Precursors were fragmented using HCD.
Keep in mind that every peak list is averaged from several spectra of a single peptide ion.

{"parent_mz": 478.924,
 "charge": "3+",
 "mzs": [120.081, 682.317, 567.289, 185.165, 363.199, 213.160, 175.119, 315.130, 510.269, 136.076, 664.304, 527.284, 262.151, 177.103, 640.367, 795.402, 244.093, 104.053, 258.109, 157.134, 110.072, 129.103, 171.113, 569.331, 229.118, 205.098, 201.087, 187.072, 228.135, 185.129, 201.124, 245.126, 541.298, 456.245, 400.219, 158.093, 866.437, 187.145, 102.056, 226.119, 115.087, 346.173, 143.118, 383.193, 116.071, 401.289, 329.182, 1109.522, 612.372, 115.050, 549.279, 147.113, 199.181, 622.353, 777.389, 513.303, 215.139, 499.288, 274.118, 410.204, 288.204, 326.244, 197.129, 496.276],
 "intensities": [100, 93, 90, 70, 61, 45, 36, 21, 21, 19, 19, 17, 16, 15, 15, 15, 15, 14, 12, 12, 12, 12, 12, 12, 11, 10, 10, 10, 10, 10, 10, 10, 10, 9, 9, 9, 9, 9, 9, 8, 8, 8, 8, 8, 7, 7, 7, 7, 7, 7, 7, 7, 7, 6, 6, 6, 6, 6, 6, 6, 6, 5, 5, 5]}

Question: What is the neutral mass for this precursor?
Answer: 1433.750 Da, obtained as 3 × (m/z − 1.00728).

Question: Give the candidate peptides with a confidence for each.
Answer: IVLGGEALDGFTSR - 0.99

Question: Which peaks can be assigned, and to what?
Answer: 102.056 imm E, 115.050 internal GG, 120.081 imm F, 143.118 internal LG-28, 157.134 internal AL-28, 158.093 y1-17, 171.113 internal LG, 175.119 y1, 177.103 internal GF-28, 185.129 internal AL, 185.165 a2, 187.072 internal GE, 201.087 internal EA, 201.124 internal LD-28, 205.098 internal GF, 213.160 b2, 228.135 internal LGG, 229.118 internal LD, 244.093 internal GGE, 245.126 y2-17, 258.109 internal GEA, 262.151 y2, 315.130 internal GGEA, 326.244 b3, 346.173 y3-17, 363.199 y3, 510.269 y4, 549.279 y5-18, 567.289 y5, 569.331 b6, 612.372 a7, 622.353 b7-18, 640.367 b7, 664.304 y6-18, 682.317 y6, 777.389 y7-18, 795.402 y7, 866.437 y8, 1109.522 y11

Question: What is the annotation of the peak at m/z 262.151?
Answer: The m/z 262.151 peak is y2, meaning the last 2 residues (SR), charge 1+.